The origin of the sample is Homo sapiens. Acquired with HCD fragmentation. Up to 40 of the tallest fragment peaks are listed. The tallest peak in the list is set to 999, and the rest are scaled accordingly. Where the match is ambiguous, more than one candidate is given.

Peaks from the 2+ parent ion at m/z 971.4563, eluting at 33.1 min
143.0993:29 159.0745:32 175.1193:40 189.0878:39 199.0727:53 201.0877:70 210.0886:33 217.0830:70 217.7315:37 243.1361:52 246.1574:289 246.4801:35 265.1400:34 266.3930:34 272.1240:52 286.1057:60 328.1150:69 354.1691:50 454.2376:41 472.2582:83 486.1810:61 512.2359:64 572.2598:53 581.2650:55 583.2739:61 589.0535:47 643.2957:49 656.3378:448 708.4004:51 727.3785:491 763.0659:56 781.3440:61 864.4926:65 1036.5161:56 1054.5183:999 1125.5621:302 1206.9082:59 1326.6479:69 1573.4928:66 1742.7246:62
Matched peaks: 175.1193 (y1 +R); 246.1574 (y2 +A); 472.2582 (y4 +PE); 656.3378 (y6 +PS); 727.3785 (y7 +A); 1054.5183 (y10 +PTE); 1125.5621 (y11 +A); 159.0745 (b2 +AS); 454.2376 (y4-H2O); 1036.5161 (y10-H2O); 486.1810 (b5-H2O); 189.0878 (int(SE-CO)); 199.0727 (int(SE-H2O)); 201.0877 (int(AE)); 217.0830 (int(SE)); 243.1361 (int(EL)); 272.1240 (int(AEA)); 583.2739 (int(PTEAPS))
Call: ASSEELAEAPTEAPSPEAR 0.90
Modified residues: none
Formula: C80H128N22O34
Monoisotopic mass: 1940.8963 Da
Matched intensity: 74%
Backbone bonds with an ion: 8 of 18
Precursor neutral mass: 1940.898 Da
Residues the ladder does not order: A1-S2, S3-E8, P10-E12, P14-S15, P16-E17